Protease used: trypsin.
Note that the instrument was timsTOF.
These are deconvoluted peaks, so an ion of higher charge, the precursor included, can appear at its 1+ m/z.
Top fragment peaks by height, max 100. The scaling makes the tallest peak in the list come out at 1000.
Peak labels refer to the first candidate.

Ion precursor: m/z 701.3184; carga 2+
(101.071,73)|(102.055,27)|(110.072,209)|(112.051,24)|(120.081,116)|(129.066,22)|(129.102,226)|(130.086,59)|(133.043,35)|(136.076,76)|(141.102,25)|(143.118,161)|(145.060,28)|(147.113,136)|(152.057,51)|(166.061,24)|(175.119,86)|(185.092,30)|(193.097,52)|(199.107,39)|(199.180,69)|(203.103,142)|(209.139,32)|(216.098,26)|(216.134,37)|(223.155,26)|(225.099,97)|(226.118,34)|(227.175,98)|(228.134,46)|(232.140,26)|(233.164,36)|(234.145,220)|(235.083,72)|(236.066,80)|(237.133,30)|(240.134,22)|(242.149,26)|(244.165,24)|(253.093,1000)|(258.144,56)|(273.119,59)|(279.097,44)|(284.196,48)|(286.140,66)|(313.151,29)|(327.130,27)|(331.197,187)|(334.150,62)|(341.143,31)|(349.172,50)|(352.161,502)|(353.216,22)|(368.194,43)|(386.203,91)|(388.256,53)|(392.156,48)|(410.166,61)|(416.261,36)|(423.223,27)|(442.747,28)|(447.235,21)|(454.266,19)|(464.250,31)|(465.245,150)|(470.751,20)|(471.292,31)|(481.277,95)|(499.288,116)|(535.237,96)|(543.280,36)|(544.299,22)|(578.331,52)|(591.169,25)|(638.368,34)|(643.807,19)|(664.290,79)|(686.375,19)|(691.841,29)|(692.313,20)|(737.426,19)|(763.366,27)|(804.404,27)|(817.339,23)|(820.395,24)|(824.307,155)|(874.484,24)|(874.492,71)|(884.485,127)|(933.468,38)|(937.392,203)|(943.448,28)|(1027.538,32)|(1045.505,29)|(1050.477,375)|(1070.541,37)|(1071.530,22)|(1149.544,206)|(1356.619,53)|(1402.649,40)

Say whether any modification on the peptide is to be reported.
Yes. The peptide carries the following: carbamidomethylation on C6.

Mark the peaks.
102.055 (Imm-E); 110.072 (Imm-H); 129.102 (y1-18); 130.086 (y1-17); 133.043 (Imm-C(cam)); 147.113 (y1); 199.180 (internal LL-28); 209.139 (internal HV-28); 216.134 (y2-18); 225.099 (a2); 227.175 (internal LL); 234.145 (y2); 235.083 (b2-18); 237.133 (internal HV); 253.093 (b2); 334.150 (b3-18); 349.172 (y3); 352.161 (b3); 447.235 (b4-18); 465.245 (b4); 535.237 (y5); 578.331 (b5); 643.807 (y11^2); 692.313 (prec-18^2); 824.307 (y7); 937.392 (y8); 1050.477 (y9); 1149.544 (y10)

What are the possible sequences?
DHVLLC[Carbamidomethyl]EGEDSK
Confidence: 99%
Runners-up: none found

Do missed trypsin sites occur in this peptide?
None were missed.

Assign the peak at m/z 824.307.
m/z 824.307 is labelled y7, which refers to the last 7 residues (CEGEDSK), charge 1+.

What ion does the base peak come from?
Ion b2 is the peak at m/z 253.093: the first 2 residues (DH), charge 1+.

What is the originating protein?
Jupiter microtubule associated homolog 2 (Jpt2, Q6PGH2), residues 113 to 124; it is shared, with other genes numbering 2.